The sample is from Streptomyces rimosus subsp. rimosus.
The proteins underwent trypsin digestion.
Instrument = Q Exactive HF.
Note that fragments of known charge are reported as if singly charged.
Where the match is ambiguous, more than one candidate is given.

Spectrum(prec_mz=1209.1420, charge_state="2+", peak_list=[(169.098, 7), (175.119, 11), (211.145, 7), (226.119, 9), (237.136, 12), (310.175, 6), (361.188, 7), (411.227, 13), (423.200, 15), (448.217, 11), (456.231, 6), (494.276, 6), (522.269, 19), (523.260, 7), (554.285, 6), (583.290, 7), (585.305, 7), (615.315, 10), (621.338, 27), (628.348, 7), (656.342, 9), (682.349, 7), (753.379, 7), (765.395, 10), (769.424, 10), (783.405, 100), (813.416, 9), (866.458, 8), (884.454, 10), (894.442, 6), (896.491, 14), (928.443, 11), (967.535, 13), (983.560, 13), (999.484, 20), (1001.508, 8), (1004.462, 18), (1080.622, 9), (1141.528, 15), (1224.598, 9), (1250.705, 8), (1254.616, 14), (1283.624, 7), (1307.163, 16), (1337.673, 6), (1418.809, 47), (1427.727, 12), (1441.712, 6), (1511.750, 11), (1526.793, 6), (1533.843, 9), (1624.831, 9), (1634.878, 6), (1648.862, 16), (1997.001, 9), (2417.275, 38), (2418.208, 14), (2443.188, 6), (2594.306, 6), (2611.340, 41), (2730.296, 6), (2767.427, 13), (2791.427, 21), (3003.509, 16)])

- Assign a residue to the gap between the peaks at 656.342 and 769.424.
  Spacing 113.082 -> leucine or isoleucine (L/I), residue mass 113.084.

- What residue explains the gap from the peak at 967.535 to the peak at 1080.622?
  Subtraction gives 113.087, which matches the residue mass of leucine or isoleucine (L/I) (113.084).

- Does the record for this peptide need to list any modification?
  None to report.

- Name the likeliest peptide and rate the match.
  APGYGPLIDDPAGLLALPAGFTYK (prob. 99%)

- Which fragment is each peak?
  169.098 [b2], 211.145 [PL internal], 226.119 [b3], 310.175 [y2], 411.227 [y3], 554.285 [PLIDD internal], 585.305 [PGYGPL internal], 615.315 [y5], 628.348 [a7], 656.342 [b7], 765.395 [y7-H2O], 769.424 [b8], 783.405 [y7], 884.454 [b9], 896.491 [y8], 967.535 [y9], 999.484 [b10], 1080.622 [y10], 1224.598 [b13], 1250.705 [y12], 1337.673 [b14], 1418.809 [y14], 1533.843 [y15], 1634.878 [b17], 1648.862 [y16], 2417.275 [precursor]

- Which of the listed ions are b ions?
  b2, b3, b7, b8, b9, b10, b13, b14 and b17.

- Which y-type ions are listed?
  y2, y3, y5, y7, y8, y9, y10, y12, y14, y15 and y16.

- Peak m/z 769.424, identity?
  The peak at m/z 769.424 is b8: the first 8 residues (APGYGPLI), charge 1+.

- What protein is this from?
  Tat pathway signal sequence domain protein (SRIMR7_31635, A0ABY3Z8U3), residues 55 to 78.